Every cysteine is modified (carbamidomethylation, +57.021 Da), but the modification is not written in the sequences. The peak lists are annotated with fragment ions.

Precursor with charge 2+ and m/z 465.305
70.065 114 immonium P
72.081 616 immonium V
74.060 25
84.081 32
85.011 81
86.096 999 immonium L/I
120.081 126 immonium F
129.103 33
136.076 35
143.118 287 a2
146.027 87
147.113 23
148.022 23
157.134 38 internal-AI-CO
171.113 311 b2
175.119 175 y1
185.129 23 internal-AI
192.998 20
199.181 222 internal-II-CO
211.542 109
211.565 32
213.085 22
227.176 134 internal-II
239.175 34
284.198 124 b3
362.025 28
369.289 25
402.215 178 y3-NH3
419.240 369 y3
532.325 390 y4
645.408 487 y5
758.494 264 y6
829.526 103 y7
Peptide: VAIIIPFR via the M+1 peak
Reliability: 90%
Next best: KRLLFPR, 5%
Modified residues: none | Theoretical neutral mass: 927.5906 Da | Matched intensity: 89% | Bonds covered: 6 of 7 | Neutral mass: 928.595 Da (M+1 peak)

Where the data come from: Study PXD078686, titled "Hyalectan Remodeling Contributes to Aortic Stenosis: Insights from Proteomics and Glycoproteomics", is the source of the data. Species of origin: Homo sapiens. Sample conditions: material: aortic valve leaflet; extract: 4 M guanidine hydrochloride extract (core matrisome), deglycosylated. Digestion protease: trypsin. Which instrument and fragmentation? Q Exactive HF and HCD.